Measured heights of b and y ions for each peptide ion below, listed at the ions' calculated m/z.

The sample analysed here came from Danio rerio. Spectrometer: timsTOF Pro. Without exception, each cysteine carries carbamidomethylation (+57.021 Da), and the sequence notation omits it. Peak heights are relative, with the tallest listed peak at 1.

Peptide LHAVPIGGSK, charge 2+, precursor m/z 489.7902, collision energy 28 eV
234.145 = 0.36 y2
251.150 = 0.72 b2
291.166 = 0.53 y3
322.187 = 0.97 b3
348.188 = 0.77 y4
421.256 = 0.35 b4
461.272 = 0.48 y5
518.309 = 1.00 b5
558.325 = 0.90 y6
631.393 = 0.10 b6
657.393 = 0.59 y7
728.430 = 0.54 y8
745.436 = 0.14 b8
865.489 = 0.32 y9

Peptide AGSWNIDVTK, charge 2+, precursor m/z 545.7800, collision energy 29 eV
248.160 = 0.78 y2
347.229 = 0.91 y3
402.177 = 0.52 b4
462.256 = 0.44 y4
516.220 = 1.00 b5
575.340 = 0.57 y5
629.304 = 0.54 b6
689.383 = 0.80 y6
744.331 = 0.72 b7
875.462 = 0.20 y7
962.494 = 0.67 y8
1019.516 = 0.17 y9

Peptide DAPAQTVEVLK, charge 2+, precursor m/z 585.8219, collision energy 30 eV
260.197 = 0.58 y2
284.124 = 0.54 b3
355.161 = 0.24 b4
359.265 = 0.80 y3
483.220 = 0.22 b5
488.308 = 0.62 y4
584.267 = 0.11 b6
587.376 = 1.00 y5
683.336 = 0.98 b7
688.424 = 0.53 y6
812.378 = 0.10 b8
816.483 = 0.29 y7
887.520 = 0.82 y8
984.572 = 0.27 y9

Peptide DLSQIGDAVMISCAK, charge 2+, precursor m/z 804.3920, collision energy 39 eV
218.150 = 0.25 y2
229.118 = 0.37 b2
316.150 = 0.45 b3
378.181 = 0.47 y3
444.209 = 1.00 b4
465.213 = 0.61 y4
557.293 = 0.47 b5
578.297 = 0.33 y5
614.314 = 0.18 b6
709.337 = 0.53 y6
729.341 = 0.14 b7
800.378 = 0.23 b8
808.406 = 0.27 y7
879.443 = 0.14 y8
899.447 = 0.15 b9
994.470 = 0.21 y9
1030.487 = 0.06 b10
1051.491 = 0.34 y10
1164.575 = 0.23 y11

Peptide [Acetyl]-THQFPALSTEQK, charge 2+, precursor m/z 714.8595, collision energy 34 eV
275.171 = 0.28 y2
281.124 = 0.52 b2
404.214 = 0.29 y3
409.183 = 1.00 b3
505.262 = 0.16 y4
556.251 = 0.48 b4
592.294 = 0.28 y5
653.304 = 0.09 b5
705.378 = 0.32 y6
724.341 = 0.05 b6
776.415 = 0.05 y7
837.425 = 0.18 b7
873.468 = 0.32 y8
924.457 = 0.12 b8
1020.536 = 0.05 y9
1148.595 = 0.06 y10

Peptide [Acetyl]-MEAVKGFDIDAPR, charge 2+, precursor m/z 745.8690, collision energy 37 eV
272.172 = 0.80 y2
303.101 = 0.65 b2
343.209 = 0.32 y3
374.138 = 0.81 b3
458.236 = 0.17 y4
473.206 = 0.37 b4
571.320 = 0.59 y5
601.301 = 0.47 b5
658.323 = 0.61 b6
686.347 = 0.48 y6
805.391 = 0.26 b7
833.415 = 0.20 y7
890.437 = 1.00 y8
920.418 = 0.20 b8
1018.532 = 0.36 y9
1033.502 = 0.08 b9
1117.600 = 0.07 y10
1148.529 = 0.42 b10
1188.637 = 0.07 y11
1317.680 = 0.07 y12

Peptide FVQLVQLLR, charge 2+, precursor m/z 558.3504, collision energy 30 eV
247.144 = 0.05 b2
288.203 = 0.02 y2
375.203 = 0.02 b3
401.287 = 0.26 y3
488.287 = 0.09 b4
529.346 = 0.38 y4
587.355 = 0.01 b5
628.414 = 0.12 y5
715.414 = 0.01 b6
741.498 = 1.00 y6
828.498 = 0.06 b7
869.557 = 0.17 y7
968.625 = 0.01 y8

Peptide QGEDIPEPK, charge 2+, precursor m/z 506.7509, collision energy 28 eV
244.166 = 1.00 y2
315.130 = 0.32 b3
373.208 = 0.34 y3
430.157 = 0.09 b4
470.261 = 0.87 y4
583.345 = 0.80 y5
698.372 = 0.48 y6
827.415 = 0.59 y7
884.436 = 0.10 y8